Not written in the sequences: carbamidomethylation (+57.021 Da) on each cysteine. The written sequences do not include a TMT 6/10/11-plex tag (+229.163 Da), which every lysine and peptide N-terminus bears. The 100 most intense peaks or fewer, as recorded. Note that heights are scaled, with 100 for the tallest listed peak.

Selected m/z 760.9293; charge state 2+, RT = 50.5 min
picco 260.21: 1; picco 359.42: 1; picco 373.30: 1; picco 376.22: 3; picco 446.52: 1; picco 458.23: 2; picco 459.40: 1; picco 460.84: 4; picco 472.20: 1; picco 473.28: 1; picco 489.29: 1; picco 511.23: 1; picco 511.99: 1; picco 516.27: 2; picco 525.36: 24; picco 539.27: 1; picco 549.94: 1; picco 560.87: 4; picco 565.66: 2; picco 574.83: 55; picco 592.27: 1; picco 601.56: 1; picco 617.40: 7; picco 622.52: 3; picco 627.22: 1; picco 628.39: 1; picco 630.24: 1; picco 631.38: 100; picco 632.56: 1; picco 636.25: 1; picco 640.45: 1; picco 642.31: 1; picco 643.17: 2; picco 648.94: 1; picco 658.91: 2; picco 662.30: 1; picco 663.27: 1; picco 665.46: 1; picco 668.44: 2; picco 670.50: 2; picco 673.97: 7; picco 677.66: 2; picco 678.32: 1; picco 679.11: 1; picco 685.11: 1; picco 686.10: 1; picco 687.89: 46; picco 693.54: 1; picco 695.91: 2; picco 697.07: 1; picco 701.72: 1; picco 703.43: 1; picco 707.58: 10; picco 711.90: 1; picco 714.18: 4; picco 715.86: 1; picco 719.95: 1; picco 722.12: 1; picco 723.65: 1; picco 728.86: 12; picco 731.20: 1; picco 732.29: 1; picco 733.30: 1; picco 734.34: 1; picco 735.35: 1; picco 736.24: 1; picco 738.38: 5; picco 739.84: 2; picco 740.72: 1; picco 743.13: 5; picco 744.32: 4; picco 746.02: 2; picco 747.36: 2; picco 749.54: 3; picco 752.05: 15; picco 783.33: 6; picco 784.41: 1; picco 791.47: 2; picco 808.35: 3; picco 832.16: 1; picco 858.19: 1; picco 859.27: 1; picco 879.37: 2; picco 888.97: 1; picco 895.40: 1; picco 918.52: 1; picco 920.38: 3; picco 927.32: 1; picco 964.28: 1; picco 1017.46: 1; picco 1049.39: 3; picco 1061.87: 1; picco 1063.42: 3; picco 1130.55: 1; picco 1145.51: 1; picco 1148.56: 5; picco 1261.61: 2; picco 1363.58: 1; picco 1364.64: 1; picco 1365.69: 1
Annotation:
631.38,b9^2+
574.83,b8^2+
687.89,b10^2+
525.36,b7^2+
752.05,parent-18^2+
783.33,b5
738.38,y6
1148.56,b8
460.84,b6^2+
1049.39,b7
1063.42,y9
920.38,b6
458.23,b2
784.41,b5 13C
459.40,b2 13C
Assignment: EVPLDHEVLLQ (very high)
Calculated mass: 1519.8449 Da; Mass error: -0.6 ppm; Protein match: Netrin receptor UNC5B (UNC5B, Q8IZJ1); Peptide ends: one end was not made by the enzyme; Residues the ladder does not order: E1-V2, P3-D5

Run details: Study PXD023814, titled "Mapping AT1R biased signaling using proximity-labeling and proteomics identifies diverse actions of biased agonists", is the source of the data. The sample was prepared from Homo sapiens. The sample: material: cells (streptavidin-enriched proximity-labeled proteins); genotype: doxycycline-inducible AT1R-APEX overexpression; extract: biotin-streptavidin enrichment; method: TMT multiplexed labeling, Orbitrap. Enzyme: trypsin. Fragmentation was done with CID. Fragment tolerance: 0.5 m/z.